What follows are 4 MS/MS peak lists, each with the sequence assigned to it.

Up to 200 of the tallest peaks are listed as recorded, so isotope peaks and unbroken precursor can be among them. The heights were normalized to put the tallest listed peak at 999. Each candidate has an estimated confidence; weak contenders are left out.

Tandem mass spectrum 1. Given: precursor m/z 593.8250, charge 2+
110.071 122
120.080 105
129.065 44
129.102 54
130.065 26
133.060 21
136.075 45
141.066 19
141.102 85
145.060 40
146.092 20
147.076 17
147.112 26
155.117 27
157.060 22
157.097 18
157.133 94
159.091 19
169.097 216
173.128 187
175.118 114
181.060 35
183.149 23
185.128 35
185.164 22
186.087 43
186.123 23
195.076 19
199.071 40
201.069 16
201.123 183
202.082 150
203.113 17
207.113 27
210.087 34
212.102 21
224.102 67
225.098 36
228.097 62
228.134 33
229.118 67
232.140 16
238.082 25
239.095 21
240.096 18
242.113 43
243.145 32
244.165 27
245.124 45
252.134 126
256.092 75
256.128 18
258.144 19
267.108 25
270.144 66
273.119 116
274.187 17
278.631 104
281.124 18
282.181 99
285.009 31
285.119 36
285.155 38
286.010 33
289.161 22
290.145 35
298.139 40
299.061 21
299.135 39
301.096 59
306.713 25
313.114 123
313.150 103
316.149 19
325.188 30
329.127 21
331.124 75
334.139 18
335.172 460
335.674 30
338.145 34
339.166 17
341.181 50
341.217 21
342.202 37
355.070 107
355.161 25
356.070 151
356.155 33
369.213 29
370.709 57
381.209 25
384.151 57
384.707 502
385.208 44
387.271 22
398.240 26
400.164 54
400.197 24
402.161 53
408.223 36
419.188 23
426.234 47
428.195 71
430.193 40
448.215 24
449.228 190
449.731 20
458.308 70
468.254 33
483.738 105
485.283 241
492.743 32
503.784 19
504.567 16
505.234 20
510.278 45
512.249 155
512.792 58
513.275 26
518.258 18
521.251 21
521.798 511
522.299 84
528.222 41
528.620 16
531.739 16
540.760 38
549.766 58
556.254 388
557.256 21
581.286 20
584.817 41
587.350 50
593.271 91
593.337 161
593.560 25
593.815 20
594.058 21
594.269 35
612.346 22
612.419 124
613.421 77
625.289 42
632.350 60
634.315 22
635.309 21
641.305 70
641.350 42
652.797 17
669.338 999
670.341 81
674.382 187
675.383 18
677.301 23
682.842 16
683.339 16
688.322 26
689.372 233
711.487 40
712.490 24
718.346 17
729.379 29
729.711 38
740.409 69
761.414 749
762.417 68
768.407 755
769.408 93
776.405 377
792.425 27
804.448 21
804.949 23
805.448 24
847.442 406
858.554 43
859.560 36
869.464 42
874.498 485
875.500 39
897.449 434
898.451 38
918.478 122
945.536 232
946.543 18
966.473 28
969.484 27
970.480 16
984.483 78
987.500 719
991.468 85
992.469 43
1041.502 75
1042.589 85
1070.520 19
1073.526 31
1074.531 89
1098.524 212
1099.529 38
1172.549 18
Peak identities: y1 at 175.118 | y2 at 274.187 | y3 at 387.271 | y4 at 458.308 | y5 at 587.350 | y6 at 674.382 | y7 at 761.414 | y7++ at 381.209 | y8 at 874.498 | y9 at 945.536 | y10 at 1042.589 | y10++ at 521.798 | b2 at 145.060 | b3 at 242.113 | b4 at 313.150 | b5 at 426.234 | y10-H2O++ at 512.792 | b3-H2O at 224.102 | b5-H2O at 408.223 | a4 at 285.155 | a5 at 398.240 | precursor-H2O++ at 584.817 | int. SPA at 256.128 | int. PAL at 282.181 | int. SPAL at 369.213 | y10++ M+1 at 522.299 | y6 M+1 at 675.383 | y7 M+1 at 762.417 | y8 M+1 at 875.500 | y9 M+1 at 946.543
Peptide matches: {"GSPALSSEALVR": "99%"}

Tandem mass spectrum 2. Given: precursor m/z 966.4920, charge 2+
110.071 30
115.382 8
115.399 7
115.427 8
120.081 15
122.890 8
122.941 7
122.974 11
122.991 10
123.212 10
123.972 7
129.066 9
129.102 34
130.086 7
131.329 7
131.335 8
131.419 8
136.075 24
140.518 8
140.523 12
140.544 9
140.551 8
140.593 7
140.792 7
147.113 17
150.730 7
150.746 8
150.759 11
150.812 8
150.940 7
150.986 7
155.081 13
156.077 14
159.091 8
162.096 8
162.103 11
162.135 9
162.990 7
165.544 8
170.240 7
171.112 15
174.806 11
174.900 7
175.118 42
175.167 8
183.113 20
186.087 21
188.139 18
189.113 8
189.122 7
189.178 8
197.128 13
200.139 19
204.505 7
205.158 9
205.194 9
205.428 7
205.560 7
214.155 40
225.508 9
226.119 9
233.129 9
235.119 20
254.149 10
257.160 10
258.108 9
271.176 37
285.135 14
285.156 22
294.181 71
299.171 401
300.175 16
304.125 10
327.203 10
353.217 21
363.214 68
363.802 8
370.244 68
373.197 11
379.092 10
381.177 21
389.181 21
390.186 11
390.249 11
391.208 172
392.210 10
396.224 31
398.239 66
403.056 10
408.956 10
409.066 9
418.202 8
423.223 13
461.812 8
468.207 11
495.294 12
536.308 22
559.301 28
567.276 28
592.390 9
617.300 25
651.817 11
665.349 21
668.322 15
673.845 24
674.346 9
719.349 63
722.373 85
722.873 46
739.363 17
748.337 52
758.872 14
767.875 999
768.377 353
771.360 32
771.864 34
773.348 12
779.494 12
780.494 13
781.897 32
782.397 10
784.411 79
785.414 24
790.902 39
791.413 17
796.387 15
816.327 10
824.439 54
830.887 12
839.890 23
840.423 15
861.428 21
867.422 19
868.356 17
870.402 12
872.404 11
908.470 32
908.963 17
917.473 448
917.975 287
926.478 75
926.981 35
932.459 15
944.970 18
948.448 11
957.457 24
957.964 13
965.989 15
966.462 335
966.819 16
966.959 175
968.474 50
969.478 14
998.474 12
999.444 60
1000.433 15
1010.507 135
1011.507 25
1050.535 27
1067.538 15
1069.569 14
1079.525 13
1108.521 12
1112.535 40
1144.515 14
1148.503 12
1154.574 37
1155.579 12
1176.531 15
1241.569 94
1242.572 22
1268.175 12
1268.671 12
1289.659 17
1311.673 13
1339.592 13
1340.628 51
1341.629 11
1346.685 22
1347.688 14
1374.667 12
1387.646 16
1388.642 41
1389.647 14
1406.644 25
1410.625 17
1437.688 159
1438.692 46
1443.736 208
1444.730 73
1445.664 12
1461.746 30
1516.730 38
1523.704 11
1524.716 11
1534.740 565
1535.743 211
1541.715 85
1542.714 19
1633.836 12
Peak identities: y1 at 147.113 | y2 at 294.181 | y3 at 423.223 | y4 at 536.308 | y5 at 665.349 | y6 at 796.387 | y7 at 867.422 | y8 at 968.474 | y9 at 1067.538 | y10 at 1154.574 | y12 at 1340.628 | y13 at 1437.688 | y13++ at 719.349 | y14 at 1534.740 | y14++ at 767.875 | b2 at 171.112 | b3 at 299.171 | b4 at 398.239 | b5 at 495.294 | y1-H2O at 129.102 | y1-NH3 at 130.086 | y14-H2O at 1516.730 | y14-H2O++ at 758.872 | a3 at 271.176 | a4 at 370.244 | int. PG at 155.081 | int. GQ at 186.087 | int. VP at 197.128 | int. GQV at 285.156 | int. PPGE at 381.177 | int. PPGES at 468.207 | int. PPGESV at 567.276 | F immonium at 120.081 | b3 M+1 at 300.175 | y14++ M+1 at 768.377 | y8 M+1 at 969.478 | y10 M+1 at 1155.579 | y12 M+1 at 1341.629 | y13 M+1 at 1438.692 | y14 M+1 at 1535.743
Peptide matches: {"LGQVPPGESVTAMELEFK": "99%"}

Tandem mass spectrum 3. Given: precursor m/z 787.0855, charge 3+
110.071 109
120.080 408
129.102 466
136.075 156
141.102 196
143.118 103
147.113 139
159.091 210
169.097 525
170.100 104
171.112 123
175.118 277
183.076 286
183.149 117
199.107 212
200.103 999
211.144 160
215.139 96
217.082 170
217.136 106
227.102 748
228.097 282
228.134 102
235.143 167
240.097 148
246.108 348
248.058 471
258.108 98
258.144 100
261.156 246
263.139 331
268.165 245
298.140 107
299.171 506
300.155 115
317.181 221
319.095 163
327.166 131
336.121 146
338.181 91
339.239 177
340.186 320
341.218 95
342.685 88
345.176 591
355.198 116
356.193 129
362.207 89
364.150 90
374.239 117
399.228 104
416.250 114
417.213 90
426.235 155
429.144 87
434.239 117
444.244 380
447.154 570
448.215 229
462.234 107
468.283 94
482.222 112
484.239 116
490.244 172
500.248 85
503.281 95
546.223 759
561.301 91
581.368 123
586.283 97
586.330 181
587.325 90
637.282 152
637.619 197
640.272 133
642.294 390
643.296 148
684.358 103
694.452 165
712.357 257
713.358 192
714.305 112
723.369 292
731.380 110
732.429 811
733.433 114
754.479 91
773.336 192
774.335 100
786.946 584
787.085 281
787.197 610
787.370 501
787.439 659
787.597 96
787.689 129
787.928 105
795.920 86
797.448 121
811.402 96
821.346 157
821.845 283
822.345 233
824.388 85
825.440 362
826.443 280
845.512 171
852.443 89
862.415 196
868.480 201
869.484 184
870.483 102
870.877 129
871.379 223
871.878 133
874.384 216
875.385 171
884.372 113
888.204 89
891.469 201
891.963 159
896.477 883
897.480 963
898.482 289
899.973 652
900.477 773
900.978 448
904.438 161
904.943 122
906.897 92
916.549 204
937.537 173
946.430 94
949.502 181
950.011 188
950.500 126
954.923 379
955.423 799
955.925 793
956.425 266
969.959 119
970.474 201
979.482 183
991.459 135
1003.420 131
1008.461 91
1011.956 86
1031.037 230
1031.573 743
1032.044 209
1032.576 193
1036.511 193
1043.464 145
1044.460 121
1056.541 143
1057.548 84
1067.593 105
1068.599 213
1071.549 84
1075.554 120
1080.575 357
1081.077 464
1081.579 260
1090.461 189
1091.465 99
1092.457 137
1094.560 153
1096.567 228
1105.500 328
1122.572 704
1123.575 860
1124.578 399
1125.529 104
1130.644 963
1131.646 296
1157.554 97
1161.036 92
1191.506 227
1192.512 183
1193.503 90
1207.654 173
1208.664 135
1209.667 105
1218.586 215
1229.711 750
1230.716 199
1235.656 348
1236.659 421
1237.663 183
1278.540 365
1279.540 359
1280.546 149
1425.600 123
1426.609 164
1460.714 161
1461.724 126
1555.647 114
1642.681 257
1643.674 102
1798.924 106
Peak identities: y1 at 147.113 | y2 at 261.156 | y3 at 374.239 | y4 at 503.281 | y7 at 862.415 | y8 at 991.459 | y9 at 1105.500 | y10 at 1218.586 | y12 at 1460.714 | y15++ at 899.973 | y16++ at 949.502 | y17++ at 1031.037 | y18++ at 1080.575 | b2 at 200.103 | b3 at 299.171 | b4 at 462.234 | b5 at 561.301 | y1-H2O at 129.102 | y15-NH3++ at 891.469 | b2-NH3 at 183.076 | a4 at 434.239 | precursor+++ at 787.085 | Y immonium at 136.075 | y15-NH3++ M+1 at 891.963 | y15++ M+1 at 900.477 | y15++ M+2 at 900.978 | y16++ M+1 at 950.011 | y18++ M+1 at 1081.077 | y18++ M+2 at 1081.579 | y12 M+1 at 1461.724
Peptide matches: {"AQVYVPLKELLNETEEEINK": "99%"}

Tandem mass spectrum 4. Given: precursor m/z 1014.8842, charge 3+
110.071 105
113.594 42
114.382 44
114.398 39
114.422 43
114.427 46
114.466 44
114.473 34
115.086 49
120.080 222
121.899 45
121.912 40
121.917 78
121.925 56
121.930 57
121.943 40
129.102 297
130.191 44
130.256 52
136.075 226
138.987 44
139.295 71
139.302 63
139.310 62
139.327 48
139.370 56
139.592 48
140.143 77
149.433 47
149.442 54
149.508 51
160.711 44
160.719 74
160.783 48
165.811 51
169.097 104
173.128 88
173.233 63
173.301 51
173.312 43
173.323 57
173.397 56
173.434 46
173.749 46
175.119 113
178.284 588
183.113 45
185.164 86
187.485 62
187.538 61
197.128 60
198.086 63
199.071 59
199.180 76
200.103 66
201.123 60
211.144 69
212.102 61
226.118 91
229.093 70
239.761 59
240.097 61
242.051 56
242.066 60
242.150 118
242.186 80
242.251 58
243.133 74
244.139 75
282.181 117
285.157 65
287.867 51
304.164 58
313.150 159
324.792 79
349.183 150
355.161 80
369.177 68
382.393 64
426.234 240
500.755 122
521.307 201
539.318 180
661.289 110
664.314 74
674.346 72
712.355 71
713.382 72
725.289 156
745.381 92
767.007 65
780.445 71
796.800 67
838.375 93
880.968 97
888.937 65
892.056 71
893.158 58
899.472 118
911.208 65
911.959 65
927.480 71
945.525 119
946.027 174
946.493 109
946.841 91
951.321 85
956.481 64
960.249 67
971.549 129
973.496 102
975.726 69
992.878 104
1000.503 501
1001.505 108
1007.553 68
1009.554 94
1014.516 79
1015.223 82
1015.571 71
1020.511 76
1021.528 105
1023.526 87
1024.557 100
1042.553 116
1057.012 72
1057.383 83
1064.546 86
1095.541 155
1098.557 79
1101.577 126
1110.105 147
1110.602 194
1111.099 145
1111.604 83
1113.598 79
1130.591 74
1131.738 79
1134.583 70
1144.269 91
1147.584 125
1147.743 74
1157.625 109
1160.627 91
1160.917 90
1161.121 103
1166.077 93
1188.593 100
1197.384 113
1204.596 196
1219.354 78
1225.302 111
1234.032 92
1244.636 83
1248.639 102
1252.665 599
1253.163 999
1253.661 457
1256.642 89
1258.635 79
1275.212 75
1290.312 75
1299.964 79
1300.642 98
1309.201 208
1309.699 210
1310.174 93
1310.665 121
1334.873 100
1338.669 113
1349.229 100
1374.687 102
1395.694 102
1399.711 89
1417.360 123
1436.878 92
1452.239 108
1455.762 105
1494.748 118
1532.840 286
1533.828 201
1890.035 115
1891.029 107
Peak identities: y1 at 175.119 | y3 at 349.183 | y6 at 674.346 | y7 at 745.381 | y9 at 971.549 | y14 at 1532.840 | y17 at 1890.035 | y17++ at 945.525 | y20++ at 1110.105 | y21++ at 1160.627 | y23++ at 1252.665 | y24++ at 1309.201 | b4 at 313.150 | b5 at 426.234 | b6 at 539.318 | y2-H2O at 244.139 | y20-NH3++ at 1101.577 | b6-H2O at 521.307 | a4 at 285.157 | int. PAL at 282.181 | H immonium at 110.071 | F immonium at 120.080 | y17++ M+1 at 946.027 | y20++ M+1 at 1110.602 | y20++ M+2 at 1111.099 | y20++ M+3 at 1111.604 | y21++ M+1 at 1161.121 | y23++ M+1 at 1253.163 | y23++ M+2 at 1253.661 | y24++ M+1 at 1309.699 | y17 M+1 at 1891.029
Peptide matches: {"GSPALLPSTPTMPLFPHVLDLLAPLDSSR": "90%"}

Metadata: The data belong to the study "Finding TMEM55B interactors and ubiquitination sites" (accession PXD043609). The sample comes from Homo sapiens. The study asks how the lysosomal protein TMEM55B coordinates cellular responses to oxidative stress. GFP-tagged TMEM55B (wild type or the PPXY-motif mutant P66A) was immunoprecipitated from U2OS cells treated with or without sodium arsenite, and the interactors and ubiquitination sites of TMEM55B were identified by mass spectrometry. Protease: trypsin. Acquired on Orbitrap Fusion Lumos with HCD.